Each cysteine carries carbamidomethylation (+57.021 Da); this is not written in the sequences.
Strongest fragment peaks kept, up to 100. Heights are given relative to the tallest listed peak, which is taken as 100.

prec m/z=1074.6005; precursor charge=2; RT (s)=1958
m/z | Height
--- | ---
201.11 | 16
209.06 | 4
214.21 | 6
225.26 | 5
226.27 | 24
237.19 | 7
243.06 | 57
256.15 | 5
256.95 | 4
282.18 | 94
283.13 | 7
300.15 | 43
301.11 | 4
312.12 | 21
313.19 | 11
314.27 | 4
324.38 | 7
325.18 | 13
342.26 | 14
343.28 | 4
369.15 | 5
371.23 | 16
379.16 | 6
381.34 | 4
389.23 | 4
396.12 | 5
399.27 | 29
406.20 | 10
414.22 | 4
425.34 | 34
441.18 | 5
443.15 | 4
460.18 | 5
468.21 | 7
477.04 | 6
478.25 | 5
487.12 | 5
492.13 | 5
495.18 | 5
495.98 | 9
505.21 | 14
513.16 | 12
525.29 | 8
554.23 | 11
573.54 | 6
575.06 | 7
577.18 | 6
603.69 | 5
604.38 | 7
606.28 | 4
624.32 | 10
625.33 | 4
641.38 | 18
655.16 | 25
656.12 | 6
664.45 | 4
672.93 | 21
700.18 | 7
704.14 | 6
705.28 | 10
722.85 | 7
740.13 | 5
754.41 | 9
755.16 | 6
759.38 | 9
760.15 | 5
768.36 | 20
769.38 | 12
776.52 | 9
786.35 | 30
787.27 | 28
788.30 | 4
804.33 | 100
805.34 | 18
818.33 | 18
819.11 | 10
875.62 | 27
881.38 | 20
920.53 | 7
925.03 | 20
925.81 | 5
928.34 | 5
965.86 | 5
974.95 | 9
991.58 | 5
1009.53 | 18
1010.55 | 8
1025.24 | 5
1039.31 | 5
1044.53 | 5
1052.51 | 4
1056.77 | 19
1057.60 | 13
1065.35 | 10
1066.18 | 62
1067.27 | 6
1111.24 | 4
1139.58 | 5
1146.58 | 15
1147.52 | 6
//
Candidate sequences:
#1 VTVVNKYPTHQIITELHR [near certain]
Modifications: none | Formula: C97H158N28O27 | Precursor error: +0.6 ppm | Share of listed intensity explained: 54% | Bond coverage: 14 of 17 | Neutral mass: 2147.186 Da | Residues whose order the peaks leave open: V1-T2, P8-T9, H17-R18
Fragment annotation: [(312.12, "y2"), (425.34, "y3"), (554.23, "y4"), (655.16, "y5"), (768.36, "y6"), (881.38, "y7"), (1009.53, "y8"), (1146.58, "y9"), (672.93, "y11++"), (754.41, "y12++"), (818.33, "y13++"), (875.62, "y14++"), (925.03, "y15++"), (201.11, "b2"), (300.15, "b3"), (399.27, "b4"), (513.16, "b5"), (641.38, "b6"), (804.33, "b7"), (1139.58, "b10"), (991.58, "y8-H2O"), (282.18, "b3-H2O"), (495.18, "b5-H2O"), (624.32, "b6-NH3"), (786.35, "b7-H2O"), (371.23, "a4"), (625.33, "b6-NH3 M+1"), (656.12, "y5 M+1"), (769.38, "y6 M+1"), (805.34, "b7 M+1"), (1010.55, "y8 M+1"), (1147.52, "y9 M+1")]

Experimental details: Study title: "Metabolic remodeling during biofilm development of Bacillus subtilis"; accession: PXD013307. organism=Bacillus subtilis subsp. subtilis NCIB 3610 = ATCC 6051 = DSM 10. The sample: strain: NCIB 3610; material: pellicle biofilm cells; time: 32 h. The sample was digested using trypsin. Peptide fragmentation: HCD. MS2 resolution: low (0.5 m/z tolerance).